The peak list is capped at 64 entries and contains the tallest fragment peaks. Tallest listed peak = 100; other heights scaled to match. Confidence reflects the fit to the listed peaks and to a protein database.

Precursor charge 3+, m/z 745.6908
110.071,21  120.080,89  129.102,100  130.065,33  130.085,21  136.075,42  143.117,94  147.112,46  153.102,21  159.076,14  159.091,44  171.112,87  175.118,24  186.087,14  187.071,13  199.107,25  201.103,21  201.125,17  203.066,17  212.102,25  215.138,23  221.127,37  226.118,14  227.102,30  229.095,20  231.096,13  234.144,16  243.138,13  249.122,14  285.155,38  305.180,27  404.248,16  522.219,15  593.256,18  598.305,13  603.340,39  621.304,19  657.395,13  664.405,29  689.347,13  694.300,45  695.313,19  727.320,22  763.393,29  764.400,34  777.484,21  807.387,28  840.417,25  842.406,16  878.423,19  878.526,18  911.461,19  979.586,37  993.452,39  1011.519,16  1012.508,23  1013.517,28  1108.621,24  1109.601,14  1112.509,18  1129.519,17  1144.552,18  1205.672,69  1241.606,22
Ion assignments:
147.11 y1
522.22 y4
593.26 y5
694.30 y6
807.39 y7
878.42 y8
993.45 y9
842.41 b7
1129.52 b10
129.10 y1-H2O
130.09 y1-NH3
130.07 y2-NH3++
226.12 b2-NH3
159.09 imm W
Potential peptides: {"KNPNTWTETGLDALTADMEK": "high"}
Mods: none; Theoretical neutral mass: 2234.0525 Da; Error: -0.9 ppm; Intensity explained: 25%; Bonds covered: 9 of 19

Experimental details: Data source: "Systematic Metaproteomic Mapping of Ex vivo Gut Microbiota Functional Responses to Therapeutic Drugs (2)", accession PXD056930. Recorded for this sample: organism: human gut metagenome; material: feces (ex vivo cultured gut microbiota). Enzymatic digestion was performed using trypsin. Which instrument and fragmentation? Orbitrap Exploris 480 and HCD.